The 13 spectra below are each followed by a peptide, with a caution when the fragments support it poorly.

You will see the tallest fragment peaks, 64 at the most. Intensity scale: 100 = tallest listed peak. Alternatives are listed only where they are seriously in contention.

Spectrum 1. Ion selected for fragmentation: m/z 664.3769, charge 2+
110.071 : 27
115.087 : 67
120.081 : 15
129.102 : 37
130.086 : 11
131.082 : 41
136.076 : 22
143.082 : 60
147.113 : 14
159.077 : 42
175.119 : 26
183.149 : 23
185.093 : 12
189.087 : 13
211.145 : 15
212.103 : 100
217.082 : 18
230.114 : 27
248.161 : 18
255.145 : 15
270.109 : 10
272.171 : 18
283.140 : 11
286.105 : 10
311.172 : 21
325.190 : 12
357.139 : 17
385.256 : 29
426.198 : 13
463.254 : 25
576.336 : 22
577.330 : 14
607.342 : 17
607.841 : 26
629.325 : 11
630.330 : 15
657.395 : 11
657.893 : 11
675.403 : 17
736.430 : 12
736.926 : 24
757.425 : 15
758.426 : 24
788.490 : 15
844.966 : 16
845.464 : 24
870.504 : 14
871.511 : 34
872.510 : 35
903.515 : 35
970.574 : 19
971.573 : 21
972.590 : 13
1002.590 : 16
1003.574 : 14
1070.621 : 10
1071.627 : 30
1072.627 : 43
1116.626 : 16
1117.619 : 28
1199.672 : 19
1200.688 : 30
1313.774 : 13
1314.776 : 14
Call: LPN[Deamidated]VDLVLSQTK
Chance of being right: 0.50
Alternatives: LPNVDLVLSQTK as its M+1 isotope (0.20); none of these (0.30)
The 1 Da shift has two readings: isotope or deamidation.
Peaks accounted for, taking the likeliest candidate: y1 at 147.113; y2 at 248.161; y4 at 463.254; y5 at 576.336; y6 at 675.403; y7 at 788.490; y8 at 903.515; y9 at 1002.590; y10 at 1117.619; y11++ at 607.841; b2 at 211.145; y1-H2O at 129.102; y1-NH3 at 130.086; y6-H2O at 657.395; a2 at 183.149

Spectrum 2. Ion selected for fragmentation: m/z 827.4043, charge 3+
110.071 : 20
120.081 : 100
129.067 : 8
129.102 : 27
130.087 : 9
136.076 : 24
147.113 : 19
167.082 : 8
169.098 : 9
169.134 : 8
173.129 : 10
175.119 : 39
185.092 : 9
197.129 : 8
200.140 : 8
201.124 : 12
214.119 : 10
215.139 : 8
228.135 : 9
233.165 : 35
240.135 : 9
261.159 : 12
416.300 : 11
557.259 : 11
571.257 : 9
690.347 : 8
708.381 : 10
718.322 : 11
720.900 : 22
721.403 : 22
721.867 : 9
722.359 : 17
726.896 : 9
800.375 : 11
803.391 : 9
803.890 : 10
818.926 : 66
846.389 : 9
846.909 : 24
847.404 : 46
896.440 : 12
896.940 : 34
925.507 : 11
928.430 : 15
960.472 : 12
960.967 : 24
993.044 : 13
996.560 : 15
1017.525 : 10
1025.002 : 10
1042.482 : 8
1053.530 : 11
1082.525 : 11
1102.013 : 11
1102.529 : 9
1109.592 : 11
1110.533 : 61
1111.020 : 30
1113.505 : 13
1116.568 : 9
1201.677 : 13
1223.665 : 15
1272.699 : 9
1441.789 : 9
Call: FLGNQQVSYGQ[Deamidated]SLSFDYRVDR
Chance of being right: 0.35
Alternatives: FLGNQQ[Deamidated]VSYGQSLSFDYRVDR (0.25); FLGNQ[Deamidated]QVSYGQSLSFDYRVDR (0.15); FLGN[Deamidated]QQVSYGQSLSFDYRVDR (0.05); none of these (0.20)
The doubt is over which residue is modified.
Peaks accounted for, taking the likeliest candidate: y1 at 175.119; y5 at 708.381; y12++ at 722.359; y13++ at 803.890; y14++ at 847.404; y15++ at 896.940; y16++ at 960.967; y17++ at 1025.002; y19++ at 1110.533; b2 at 261.159; y19-NH3++ at 1102.013; a2 at 233.165; immonium F at 120.081; immonium Y at 136.076

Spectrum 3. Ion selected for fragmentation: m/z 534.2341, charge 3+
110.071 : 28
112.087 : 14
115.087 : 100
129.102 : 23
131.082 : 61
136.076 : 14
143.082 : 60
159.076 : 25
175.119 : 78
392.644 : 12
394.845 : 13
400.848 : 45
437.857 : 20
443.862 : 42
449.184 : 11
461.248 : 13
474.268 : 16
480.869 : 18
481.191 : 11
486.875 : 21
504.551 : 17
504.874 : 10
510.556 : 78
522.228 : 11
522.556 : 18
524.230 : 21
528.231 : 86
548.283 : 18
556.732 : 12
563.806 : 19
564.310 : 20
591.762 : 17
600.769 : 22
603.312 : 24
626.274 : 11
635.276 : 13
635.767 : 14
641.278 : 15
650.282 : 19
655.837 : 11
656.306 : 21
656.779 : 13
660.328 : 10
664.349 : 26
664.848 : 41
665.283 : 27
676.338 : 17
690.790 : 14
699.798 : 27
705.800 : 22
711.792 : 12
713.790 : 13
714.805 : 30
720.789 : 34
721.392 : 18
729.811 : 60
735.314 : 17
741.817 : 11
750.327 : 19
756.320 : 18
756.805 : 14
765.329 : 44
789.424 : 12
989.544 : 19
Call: AAEESASQIQSSAQR + a calcium ion in place of two protons (+37.947 Da) (site open)
Chance of being right: 0.90
Source protein: Laminin subunit beta-3 (LAMB3, Q13751)
Protein positions: 855-869
Protein's organism: Homo sapiens
Peaks accounted for: y1 at 175.119; y4 at 461.248; y5 at 548.283; y6 at 676.338; y7 at 789.424; y12+++ at 443.862; y13++ at 729.811; y13+++ at 486.875; y14++ at 765.329; y14+++ at 510.556; b2 at 143.082; y12-NH3++ at 656.779; y14-H2O++ at 756.320; a2 at 115.087; prec-H2O+++ at 528.231; immonium R-NH3 at 112.087

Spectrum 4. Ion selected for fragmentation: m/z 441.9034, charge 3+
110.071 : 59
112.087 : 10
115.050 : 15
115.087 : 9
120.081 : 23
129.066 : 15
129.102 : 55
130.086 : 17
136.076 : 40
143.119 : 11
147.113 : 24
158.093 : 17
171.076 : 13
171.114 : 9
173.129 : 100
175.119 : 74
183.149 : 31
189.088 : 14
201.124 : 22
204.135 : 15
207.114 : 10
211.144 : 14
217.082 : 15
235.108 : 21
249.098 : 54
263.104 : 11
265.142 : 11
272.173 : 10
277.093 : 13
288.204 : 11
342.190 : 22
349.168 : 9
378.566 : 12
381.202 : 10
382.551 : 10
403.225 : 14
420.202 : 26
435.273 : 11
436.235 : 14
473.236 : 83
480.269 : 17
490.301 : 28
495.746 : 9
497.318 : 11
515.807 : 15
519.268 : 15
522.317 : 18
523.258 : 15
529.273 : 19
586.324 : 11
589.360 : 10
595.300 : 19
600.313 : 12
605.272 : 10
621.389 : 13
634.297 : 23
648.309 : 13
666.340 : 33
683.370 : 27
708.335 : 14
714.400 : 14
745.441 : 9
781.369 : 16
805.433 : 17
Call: SHRVPLDVACAR
Chance of being right: 0.99
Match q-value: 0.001
Source protein: Plectin (PLEC, Q15149)
Protein positions: 3286-3297
Protein's organism: Homo sapiens
Peaks accounted for: y1 at 175.119; y3 at 349.168; y4 at 420.202; y5 at 519.268; y6 at 634.297; b3 at 381.202; b4 at 480.269; b7 at 805.433; b7++ at 403.225; y1-NH3 at 158.093; prec-NH3+++ at 436.235; immonium H at 110.071; immonium R-NH3 at 112.087

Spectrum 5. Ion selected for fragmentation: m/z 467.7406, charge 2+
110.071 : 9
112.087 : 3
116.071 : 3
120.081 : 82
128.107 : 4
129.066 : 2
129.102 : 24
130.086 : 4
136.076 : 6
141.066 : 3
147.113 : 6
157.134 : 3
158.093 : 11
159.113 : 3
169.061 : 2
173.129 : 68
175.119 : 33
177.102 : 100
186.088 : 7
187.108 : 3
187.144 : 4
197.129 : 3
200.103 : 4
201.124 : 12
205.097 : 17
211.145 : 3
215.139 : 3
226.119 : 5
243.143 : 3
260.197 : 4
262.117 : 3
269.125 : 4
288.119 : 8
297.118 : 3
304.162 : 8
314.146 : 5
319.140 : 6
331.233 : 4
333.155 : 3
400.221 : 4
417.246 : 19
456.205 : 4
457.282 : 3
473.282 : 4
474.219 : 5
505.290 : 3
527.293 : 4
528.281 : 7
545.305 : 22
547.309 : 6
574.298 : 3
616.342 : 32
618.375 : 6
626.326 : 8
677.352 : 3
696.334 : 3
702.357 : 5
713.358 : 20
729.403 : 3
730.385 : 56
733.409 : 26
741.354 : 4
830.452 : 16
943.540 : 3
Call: GFNAQLQ[Deamidated]R
Chance of being right: 0.99
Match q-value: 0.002
Source protein: Laminin subunit beta-3 (LAMB3, Q13751)
Protein positions: 841-848
Protein's organism: Homo sapiens
Peaks accounted for: y1 at 175.119; y2 at 304.162; y3 at 417.246; y4 at 545.305; y5 at 616.342; y6 at 730.385; b2 at 205.097; b3 at 319.140; y1-NH3 at 158.093; y3-NH3 at 400.221; y4-H2O at 527.293; y4-NH3 at 528.281; y6-NH3 at 713.358; a2 at 177.102; int(NA) at 186.088; int(AQ) at 200.103; int(FN) at 262.117; int(NAQ) at 314.146; int(FNA) at 333.155; immonium R-NH3 at 112.087; immonium F at 120.081

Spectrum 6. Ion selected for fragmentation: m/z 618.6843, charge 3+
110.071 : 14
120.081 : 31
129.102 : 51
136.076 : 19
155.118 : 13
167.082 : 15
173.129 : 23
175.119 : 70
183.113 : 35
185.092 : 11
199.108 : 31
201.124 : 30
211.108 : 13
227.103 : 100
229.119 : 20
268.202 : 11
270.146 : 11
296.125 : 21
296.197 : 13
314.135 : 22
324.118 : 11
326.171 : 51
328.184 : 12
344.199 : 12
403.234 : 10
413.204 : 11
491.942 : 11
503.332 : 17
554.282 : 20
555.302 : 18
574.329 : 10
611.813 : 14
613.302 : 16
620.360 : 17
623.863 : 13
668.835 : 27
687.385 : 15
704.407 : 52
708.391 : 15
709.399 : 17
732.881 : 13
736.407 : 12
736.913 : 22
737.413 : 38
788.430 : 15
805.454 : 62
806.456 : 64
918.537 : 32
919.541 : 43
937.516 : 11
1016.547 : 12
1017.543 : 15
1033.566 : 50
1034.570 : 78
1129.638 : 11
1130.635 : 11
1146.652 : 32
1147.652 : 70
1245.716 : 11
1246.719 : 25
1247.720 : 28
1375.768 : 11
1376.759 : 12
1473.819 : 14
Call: LSLS[Dehydrated]PEVLDLTSNSLKR
Chance of being right: 0.75
Alternatives: LS[Dehydrated]LSPEVLDLTSNSLKR (0.10); none of these (0.15)
The doubt is over which residue is modified.
Source protein: Laminin subunit alpha-3 (LAMA3, Q16787)
Protein positions: 2904-2920
Protein's organism: Homo sapiens
Peaks accounted for, taking the likeliest candidate: y1 at 175.119; y4 at 503.332; y6 at 704.407; y7 at 805.454; y7++ at 403.234; y8 at 918.537; y9 at 1033.566; y10 at 1146.652; y11 at 1245.716; y13++ at 736.407; b2 at 201.124; b7 at 708.391; y6-NH3 at 687.385; y7-NH3 at 788.430; y9-NH3 at 1016.547; b2-H2O at 183.113; b3-H2O at 296.197; a2 at 173.129; int(SLS[Dehydrated]) at 270.146; int(S[Dehydrated]PE) at 296.125; int(PEV) at 326.171; int(PEVLD) at 554.282; y7 M+1 at 806.456; y9-NH3 M+1 at 1017.543

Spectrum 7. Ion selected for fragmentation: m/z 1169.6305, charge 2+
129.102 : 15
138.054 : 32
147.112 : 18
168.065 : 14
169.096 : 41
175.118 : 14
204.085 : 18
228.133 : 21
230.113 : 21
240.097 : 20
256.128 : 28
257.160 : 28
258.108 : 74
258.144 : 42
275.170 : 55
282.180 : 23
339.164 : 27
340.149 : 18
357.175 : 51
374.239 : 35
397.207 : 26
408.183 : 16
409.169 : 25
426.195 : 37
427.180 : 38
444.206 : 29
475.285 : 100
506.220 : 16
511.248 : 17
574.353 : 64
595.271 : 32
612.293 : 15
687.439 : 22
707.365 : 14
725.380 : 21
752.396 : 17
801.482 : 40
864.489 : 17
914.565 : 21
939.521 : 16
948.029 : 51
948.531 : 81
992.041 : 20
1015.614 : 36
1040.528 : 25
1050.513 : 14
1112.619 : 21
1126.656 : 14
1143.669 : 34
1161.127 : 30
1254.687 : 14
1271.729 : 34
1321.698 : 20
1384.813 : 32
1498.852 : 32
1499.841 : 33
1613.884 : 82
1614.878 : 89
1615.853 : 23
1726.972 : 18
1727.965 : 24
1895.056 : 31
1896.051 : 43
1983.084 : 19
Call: QEVSPALN[Deamidated]NLQQTLNIVTVQK
Chance of being right: 0.55
Alternatives: QEVSPALNN[Deamidated]LQQTLNIVTVQK (0.45)
The doubt is over which residue is modified.
Source protein: Laminin subunit alpha-3 (LAMA3, Q16787)
Protein positions: 2239-2259
Protein's organism: Homo sapiens
Peaks accounted for, taking the likeliest candidate: y1 at 147.112; y2 at 275.170; y3 at 374.239; y4 at 475.285; y5 at 574.353; y6 at 687.439; y7 at 801.482; y8 at 914.565; y9 at 1015.614; y10 at 1143.669; y11 at 1271.729; y12 at 1384.813; y13 at 1498.852; y14 at 1613.884; y15 at 1726.972; y17 at 1895.056; y17++ at 948.029; b2 at 258.108; b3 at 357.175; b4 at 444.206; b6 at 612.293; b7 at 725.380; y1-H2O at 129.102; y2-H2O at 257.160; y2-NH3 at 258.144; y11-NH3 at 1254.687; y17-NH3++ at 939.521; b2-H2O at 240.097; b3-H2O at 339.164; b3-NH3 at 340.149; b4-H2O at 426.195; b4-NH3 at 427.180; b6-NH3 at 595.271; b7-H2O at 707.365; b10-NH3 at 1050.513; a2 at 230.113; prec-NH3++ at 1161.127; int(PA) at 169.096; int(NL) at 228.133; int(SPA) at 256.128; int(PAL) at 282.180; int(PALN[Deamidated]) at 397.207; int(PALN[Deamidated]N) at 511.248; y17++ M+1 at 948.531; y14 M+1 at 1614.878; y15 M+1 at 1727.965; y17 M+1 at 1896.051

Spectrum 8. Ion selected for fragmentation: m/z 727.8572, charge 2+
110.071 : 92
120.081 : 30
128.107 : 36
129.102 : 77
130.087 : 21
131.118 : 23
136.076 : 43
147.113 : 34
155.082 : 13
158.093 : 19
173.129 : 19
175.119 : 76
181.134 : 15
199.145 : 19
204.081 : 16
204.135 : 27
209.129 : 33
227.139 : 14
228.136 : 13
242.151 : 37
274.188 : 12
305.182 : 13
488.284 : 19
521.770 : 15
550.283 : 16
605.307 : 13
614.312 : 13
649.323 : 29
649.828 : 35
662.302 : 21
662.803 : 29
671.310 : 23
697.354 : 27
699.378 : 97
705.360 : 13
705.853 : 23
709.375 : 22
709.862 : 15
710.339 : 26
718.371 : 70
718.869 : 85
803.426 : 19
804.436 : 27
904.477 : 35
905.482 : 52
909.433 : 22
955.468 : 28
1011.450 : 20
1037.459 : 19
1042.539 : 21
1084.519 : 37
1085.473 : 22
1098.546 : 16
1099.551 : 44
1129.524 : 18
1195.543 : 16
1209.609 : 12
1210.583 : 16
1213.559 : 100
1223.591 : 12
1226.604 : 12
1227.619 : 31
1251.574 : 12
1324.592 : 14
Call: IQEEGTEVELTGK, carrying a sodium ion in place of a proton (+21.982 Da) at an undetermined site
Chance of being right: 0.90
Source protein: Alpha-2-macroglobulin (A2M, Q7SIH1)
Protein positions: 326-338
Protein's organism: Bos taurus
Peaks accounted for: y1 at 147.113; y2 at 204.135; y3 at 305.182; y9 at 955.468; y10 at 1084.519; y11 at 1213.559; y12++ at 671.310; b2 at 242.151; b11 at 1251.574; y1-H2O at 129.102; y1-NH3 at 130.087; y11-H2O at 1195.543; y12-NH3 at 1324.592; y12-H2O++ at 662.302; y12-NH3++ at 662.803

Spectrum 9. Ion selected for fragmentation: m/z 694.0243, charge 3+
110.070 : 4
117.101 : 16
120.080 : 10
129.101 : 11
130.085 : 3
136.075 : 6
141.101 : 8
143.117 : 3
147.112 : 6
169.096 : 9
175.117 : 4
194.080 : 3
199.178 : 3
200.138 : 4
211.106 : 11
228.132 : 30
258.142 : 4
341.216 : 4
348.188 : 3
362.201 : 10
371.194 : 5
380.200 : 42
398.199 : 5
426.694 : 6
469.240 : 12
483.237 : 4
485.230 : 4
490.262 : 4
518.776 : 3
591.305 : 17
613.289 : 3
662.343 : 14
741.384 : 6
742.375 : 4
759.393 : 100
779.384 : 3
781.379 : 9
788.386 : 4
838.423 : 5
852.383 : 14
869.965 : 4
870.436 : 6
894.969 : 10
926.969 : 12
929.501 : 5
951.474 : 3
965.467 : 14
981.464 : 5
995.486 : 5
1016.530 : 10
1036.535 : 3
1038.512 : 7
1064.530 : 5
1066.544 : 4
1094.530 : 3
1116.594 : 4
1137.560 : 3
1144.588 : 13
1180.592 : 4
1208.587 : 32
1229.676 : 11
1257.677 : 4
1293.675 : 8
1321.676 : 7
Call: VQLNLMDLVSGIPATQSQK plus a potassium ion in place of a proton (+37.956 Da), site not determined
Chance of being right: 0.90
Source protein: Laminin subunit beta-3 (LAMB3, Q13751)
Protein positions: 189-207
Protein's organism: Homo sapiens
Peaks accounted for: y1 at 147.112; y3 at 362.201; y4 at 490.262; y5 at 591.305; y6 at 662.343; y7 at 759.393; y7++ at 380.200; y9 at 929.501; y10 at 1016.530; y16++ at 870.436; y17++ at 926.969; b2 at 228.132; b3 at 341.216; b7 at 852.383; b8 at 965.467; b9 at 1064.530; b11 at 1208.587; b12 at 1321.676; y1-H2O at 129.101; y1-NH3 at 130.085; y2-NH3 at 258.142; y7-H2O at 741.384; y7-NH3 at 742.375; y7-H2O++ at 371.194; b2-NH3 at 211.106; a2 at 200.138; int(PA-CO) at 141.101; int(PA) at 169.096; int(PATQ) at 398.199; int(PATQS) at 485.230; int(PATQSQ) at 613.289

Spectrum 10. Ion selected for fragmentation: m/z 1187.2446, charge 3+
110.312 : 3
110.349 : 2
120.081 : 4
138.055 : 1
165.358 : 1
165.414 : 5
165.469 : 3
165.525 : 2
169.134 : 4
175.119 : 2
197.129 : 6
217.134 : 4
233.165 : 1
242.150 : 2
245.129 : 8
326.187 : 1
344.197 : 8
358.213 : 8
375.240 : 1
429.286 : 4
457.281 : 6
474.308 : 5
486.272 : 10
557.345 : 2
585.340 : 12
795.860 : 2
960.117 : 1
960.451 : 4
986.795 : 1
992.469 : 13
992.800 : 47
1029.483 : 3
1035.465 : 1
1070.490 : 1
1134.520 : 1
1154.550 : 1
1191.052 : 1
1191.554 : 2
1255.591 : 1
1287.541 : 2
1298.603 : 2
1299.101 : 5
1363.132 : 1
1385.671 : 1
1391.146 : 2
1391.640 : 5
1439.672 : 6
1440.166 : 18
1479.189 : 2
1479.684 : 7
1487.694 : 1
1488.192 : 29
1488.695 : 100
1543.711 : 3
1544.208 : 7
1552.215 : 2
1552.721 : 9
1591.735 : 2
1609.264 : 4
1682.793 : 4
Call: VPFLQPPGQSQLQASYVEFRPSQGC[Carbamidomethyl]SP[Oxidation]GYYR
Chance of being right: 0.30
Alternatives: none of these (0.70)
Peaks accounted for: y1 at 175.119; y11 at 1287.541; y13++ at 795.860; y18++ at 1070.490; y19++ at 1134.520; y20++ at 1191.052; y22++ at 1298.603; y24++ at 1391.146; y25++ at 1439.672; y26++ at 1488.192; y27++ at 1552.215; b2 at 197.129; b3 at 344.197; b4 at 457.281; b5 at 585.340; y26-H2O++ at 1479.189; y26-NH3++ at 1479.684; y27-NH3++ at 1543.711; b3-H2O at 326.187; a2 at 169.134; a4 at 429.286; a5 at 557.345; int(PFL) at 358.213; int(PFLQ) at 486.272; immonium F at 120.081; y20++ M+1 at 1191.554; y22++ M+1 at 1299.101; y24++ M+1 at 1391.640; y25++ M+1 at 1440.166; y26++ M+1 at 1488.695; y27-NH3++ M+1 at 1544.208

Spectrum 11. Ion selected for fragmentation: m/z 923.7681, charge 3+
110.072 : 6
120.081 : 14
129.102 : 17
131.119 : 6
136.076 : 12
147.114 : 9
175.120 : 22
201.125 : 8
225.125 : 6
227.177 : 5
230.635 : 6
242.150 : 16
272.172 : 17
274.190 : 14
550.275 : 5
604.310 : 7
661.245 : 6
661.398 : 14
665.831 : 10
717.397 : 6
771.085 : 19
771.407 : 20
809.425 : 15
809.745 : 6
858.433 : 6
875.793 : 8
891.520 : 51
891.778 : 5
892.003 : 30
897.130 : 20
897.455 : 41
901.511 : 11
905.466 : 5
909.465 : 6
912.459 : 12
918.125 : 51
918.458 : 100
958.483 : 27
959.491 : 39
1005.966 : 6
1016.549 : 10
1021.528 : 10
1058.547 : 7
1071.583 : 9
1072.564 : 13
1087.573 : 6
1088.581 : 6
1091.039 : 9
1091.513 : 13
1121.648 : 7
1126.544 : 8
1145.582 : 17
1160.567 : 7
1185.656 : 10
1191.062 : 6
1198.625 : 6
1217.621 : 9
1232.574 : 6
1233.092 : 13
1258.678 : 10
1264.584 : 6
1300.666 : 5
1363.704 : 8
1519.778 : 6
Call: LQM[Oxidation]EAGLC[Carbamidomethyl]EEQLNQADALLQSDVR and a sodium ion in place of a proton (+21.982 Da), position not fixed by the fragments
Chance of being right: 0.40
Alternatives: none of these (0.60)
Peaks accounted for: y1 at 175.120; y2 at 274.190; y5 at 604.310; y6 at 717.397; y8 at 901.511; y9 at 1016.549; y10 at 1087.573; y17++ at 1005.966; y19++ at 1091.039; y20++ at 1126.544; y21++ at 1191.062; y22++ at 1264.584; b2 at 242.150; y11-NH3 at 1198.625; y22-CH4SO++ at 1232.574; b2-NH3 at 225.125; y10 M+1 at 1088.581

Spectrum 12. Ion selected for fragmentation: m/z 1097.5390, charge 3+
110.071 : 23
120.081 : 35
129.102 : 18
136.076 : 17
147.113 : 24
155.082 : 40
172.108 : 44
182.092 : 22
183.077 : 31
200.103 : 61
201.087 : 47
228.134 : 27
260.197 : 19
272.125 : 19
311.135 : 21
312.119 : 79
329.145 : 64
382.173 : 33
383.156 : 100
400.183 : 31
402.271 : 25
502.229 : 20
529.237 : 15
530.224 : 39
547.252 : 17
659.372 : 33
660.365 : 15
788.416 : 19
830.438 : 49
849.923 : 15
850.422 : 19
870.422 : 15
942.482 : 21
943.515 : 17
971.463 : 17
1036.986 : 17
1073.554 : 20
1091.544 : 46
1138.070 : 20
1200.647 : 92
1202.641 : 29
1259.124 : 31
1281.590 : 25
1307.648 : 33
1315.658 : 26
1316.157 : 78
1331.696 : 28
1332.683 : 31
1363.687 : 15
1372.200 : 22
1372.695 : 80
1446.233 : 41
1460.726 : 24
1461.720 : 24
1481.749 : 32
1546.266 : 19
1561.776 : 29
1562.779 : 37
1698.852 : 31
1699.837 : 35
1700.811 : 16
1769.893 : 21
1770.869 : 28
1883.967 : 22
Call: unknown

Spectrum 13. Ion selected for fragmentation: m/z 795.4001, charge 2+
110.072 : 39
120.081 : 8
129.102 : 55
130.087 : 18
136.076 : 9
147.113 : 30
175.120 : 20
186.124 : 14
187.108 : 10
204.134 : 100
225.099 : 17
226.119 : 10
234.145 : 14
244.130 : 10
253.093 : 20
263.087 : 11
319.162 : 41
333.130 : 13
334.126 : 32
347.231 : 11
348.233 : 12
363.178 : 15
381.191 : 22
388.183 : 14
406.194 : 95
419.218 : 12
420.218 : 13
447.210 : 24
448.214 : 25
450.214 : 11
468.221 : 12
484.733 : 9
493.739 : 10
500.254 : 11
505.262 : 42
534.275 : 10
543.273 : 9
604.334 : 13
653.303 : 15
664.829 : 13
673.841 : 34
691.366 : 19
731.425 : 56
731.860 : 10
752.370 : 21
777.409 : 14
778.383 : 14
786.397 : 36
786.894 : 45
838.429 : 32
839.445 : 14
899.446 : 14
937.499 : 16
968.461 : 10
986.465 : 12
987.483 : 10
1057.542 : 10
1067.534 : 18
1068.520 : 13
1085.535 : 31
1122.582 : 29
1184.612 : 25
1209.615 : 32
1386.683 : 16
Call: KDHSGQVFSVVSN[Deamidated]GK
Chance of being right: 0.99
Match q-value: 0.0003
Source protein: Thrombospondin-1 (THBS1, P07996)
Protein positions: 110-124
Protein's organism: Homo sapiens
Peaks accounted for: y1 at 147.113; y2 at 204.134; y3 at 319.162; y4 at 406.194; y5 at 505.262; y6 at 604.334; y7 at 691.366; y8 at 838.429; y9 at 937.499; y11 at 1122.582; y12 at 1209.615; y13++ at 673.841; b2 at 244.130; b3 at 381.191; b4 at 468.221; b6 at 653.303; b7 at 752.370; b8 at 899.446; b9 at 986.465; b9++ at 493.739; b10 at 1085.535; b10++ at 543.273; b11 at 1184.612; b13 at 1386.683; y1-H2O at 129.102; y1-NH3 at 130.087; y2-H2O at 186.124; y2-NH3 at 187.108; y4-H2O at 388.183; y13-H2O++ at 664.829; b2-H2O at 226.119; b3-H2O at 363.178; b9-H2O at 968.461; b9-H2O++ at 484.733; b10-H2O at 1067.534; b10-NH3 at 1068.520; b10-H2O++ at 534.275; a10 at 1057.542; prec-H2O++ at 786.397; prec-NH3++ at 786.894; int(HS) at 225.099; int(DH) at 253.093; immonium H at 110.072; immonium F at 120.081

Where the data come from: The sample derives from Homo sapiens. Cleaved with trypsin. Mass spectrometer used: Q Exactive HF.